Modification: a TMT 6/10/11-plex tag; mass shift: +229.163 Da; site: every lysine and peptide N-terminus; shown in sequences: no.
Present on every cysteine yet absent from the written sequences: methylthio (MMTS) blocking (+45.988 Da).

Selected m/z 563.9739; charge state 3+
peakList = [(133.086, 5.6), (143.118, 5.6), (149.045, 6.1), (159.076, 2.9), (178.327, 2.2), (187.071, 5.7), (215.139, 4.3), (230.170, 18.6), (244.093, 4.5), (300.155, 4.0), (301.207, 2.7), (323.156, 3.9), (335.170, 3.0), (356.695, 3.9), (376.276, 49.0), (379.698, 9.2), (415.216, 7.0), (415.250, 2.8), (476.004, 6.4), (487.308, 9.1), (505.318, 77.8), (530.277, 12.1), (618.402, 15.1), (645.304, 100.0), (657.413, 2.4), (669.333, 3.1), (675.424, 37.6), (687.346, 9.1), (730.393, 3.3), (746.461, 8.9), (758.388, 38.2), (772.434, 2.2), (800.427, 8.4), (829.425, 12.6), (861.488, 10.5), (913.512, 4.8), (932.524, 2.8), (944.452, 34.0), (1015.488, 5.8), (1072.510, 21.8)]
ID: ANDDLADAGLEK (secure, 99%)
PTMs: only the fixed ones | Error: +0.7 ppm | Bond coverage: 11 of 11 | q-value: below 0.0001 | Residues the ladder does not order: none
Labelled peaks: y1 376.28, y2 505.32, y3 618.40, y4 675.42, y5 746.46, y6 861.49, y7 932.52, b1 301.21, b2 415.25, b3 530.28, b4 645.30, b5 758.39, b6 829.43, b7 944.45, b8 1015.49, b9 1072.51, y2-H2O 487.31, y4-H2O 657.41, a5 730.39, internal-AD-CO 159.08, internal-AD 187.07, internal-DAG 244.09, internal-DLA 300.16, tag ion 230.17

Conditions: The biological material was derived from Mus musculus. Recorded for this sample: strain: C57BL/6J; material: quadriceps muscle; extract: TiO2 phosphopeptide enrichment (acetyl-lysine flow-through); sex: male; mixed groups: young, aged, aged + Corylin, pooled reference. The digest was prepared with trypsin. Analysis was carried out on Orbitrap Fusion Lumos.